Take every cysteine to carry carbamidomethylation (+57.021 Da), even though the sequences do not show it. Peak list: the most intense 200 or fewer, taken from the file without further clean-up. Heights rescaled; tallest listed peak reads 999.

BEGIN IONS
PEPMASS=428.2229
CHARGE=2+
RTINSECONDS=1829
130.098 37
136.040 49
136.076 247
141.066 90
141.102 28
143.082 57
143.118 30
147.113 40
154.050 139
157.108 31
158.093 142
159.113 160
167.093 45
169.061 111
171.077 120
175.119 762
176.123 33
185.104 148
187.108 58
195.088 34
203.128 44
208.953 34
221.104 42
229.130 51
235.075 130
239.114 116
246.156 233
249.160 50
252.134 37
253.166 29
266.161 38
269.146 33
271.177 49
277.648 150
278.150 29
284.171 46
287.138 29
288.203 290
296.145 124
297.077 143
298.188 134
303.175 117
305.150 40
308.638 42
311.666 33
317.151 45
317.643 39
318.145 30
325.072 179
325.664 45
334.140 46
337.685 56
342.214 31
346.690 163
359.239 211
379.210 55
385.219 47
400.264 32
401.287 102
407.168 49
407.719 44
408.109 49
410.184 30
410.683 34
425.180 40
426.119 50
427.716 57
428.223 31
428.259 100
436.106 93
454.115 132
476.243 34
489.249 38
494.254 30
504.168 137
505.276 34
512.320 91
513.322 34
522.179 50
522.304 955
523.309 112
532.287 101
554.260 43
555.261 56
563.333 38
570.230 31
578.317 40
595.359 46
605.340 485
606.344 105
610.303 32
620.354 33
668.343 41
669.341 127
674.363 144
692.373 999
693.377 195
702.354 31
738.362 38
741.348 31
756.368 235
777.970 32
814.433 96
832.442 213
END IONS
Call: VSM[Oxidation]YIAR
Confidence: confident
PTMs: oxidation on M3; Elemental formula: C37H62N10O11S; Calculated monoisotopic mass: 854.4320 Da; Mass error: -0.9 ppm; Share of listed intensity explained: 49%; Cleavages seen: 6 of 6; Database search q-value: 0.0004; Taxon: Cajanus cajan; Observed mass: 854.431 Da; Order not shown by the fragments: none
Annotation:
136.076  immonium Y
157.108  y1-H2O
158.093  y1-NH3
159.113  a2
175.119  y1
176.123  y1 13C
187.108  b2
229.130  y2-NH3
246.156  y2
334.140  b3
342.214  y3-NH3
359.239  y3
428.223  precursor²⁺
505.276  y4-NH3
522.304  y4
523.309  y4 13C
605.340  y5-CH4SO
606.344  y5-CH4SO 13C
669.341  y5
692.373  y6-CH4SO
693.377  y6-CH4SO 13C
738.362  y6-H2O
756.368  y6

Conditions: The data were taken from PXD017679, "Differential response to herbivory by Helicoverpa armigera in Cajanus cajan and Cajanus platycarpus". Sample from Cajanus cajan. Leaf proteomes of pod borer susceptible Cajanus cajan and resistant wild relative Cajanus platycarpus are compared after Helicoverpa armigera herbivory. The design likely includes control and herbivore-fed leaves at time points such as 96 h. Experimental condition: material: leaf. Proteolysis: trypsin. The instrument was Q Exactive HF.